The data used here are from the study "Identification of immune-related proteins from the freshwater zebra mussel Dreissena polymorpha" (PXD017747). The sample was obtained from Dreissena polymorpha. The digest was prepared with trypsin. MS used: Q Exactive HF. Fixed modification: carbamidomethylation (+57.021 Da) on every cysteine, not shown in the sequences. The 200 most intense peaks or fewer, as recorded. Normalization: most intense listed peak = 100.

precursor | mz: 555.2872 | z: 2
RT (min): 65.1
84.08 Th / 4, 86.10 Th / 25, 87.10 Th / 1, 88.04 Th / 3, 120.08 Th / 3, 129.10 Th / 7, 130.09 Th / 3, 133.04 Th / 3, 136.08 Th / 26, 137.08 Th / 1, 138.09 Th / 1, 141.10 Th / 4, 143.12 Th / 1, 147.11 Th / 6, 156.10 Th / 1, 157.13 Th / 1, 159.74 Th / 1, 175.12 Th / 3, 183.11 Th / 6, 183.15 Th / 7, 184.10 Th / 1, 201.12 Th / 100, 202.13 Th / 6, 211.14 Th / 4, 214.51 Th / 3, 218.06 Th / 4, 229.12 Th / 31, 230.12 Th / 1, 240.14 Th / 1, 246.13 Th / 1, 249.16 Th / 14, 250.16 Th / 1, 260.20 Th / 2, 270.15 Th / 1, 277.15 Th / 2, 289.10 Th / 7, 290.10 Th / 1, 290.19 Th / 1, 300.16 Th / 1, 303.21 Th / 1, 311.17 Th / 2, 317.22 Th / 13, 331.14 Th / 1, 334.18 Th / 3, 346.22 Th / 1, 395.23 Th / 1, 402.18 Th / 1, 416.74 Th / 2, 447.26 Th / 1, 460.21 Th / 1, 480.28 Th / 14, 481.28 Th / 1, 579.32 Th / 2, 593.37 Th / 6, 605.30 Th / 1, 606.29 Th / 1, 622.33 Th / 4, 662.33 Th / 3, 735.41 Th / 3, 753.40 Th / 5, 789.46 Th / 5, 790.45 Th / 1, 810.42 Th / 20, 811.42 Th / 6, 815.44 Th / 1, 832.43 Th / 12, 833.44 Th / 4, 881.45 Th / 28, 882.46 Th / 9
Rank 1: DLAGCIYGLK
Estimated probability: 0.99
PTMs: only the fixed ones | Calculated monoisotopic mass: 1108.5587 Da | Bonds covered: 8 of 9 | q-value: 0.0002 | From protein: Isocitrate dehydrogenase [NADP] (DPMN_020982, A0A9D4NM55) | Location: 412-421 | Measured neutral mass: 1108.560 Da
Fragment matches:
y1	147.11
y2	260.20
y3	317.22
y4	480.28
y5	593.37
y6	753.40
y7	810.42
y8	881.45
b2	229.12
b3	300.16
y1-H2O	129.10
y1-NH3	130.09
a1	88.04
a2	201.12
internal-GC	218.06
internal-AGC	289.10
internal-GCI	331.14
internal-LAGC	402.18
imm. K-NH3	84.08
imm. L/I	86.10
imm. C(cam)	133.04
imm. Y	136.08
imm. L/I isotope	87.10
imm. Y isotope	137.08
a2 isotope	202.13
b2 isotope	230.12
internal-AGC isotope	290.10
y4 isotope	481.28
y7 isotope	811.42
y8 isotope	882.46
Probable second peptide in the scan: YLGLMENLR (2+, m/z 554.79): y1 175.12, b2 277.15, b3 334.18, b4 447.26, y5 662.33, y7 832.43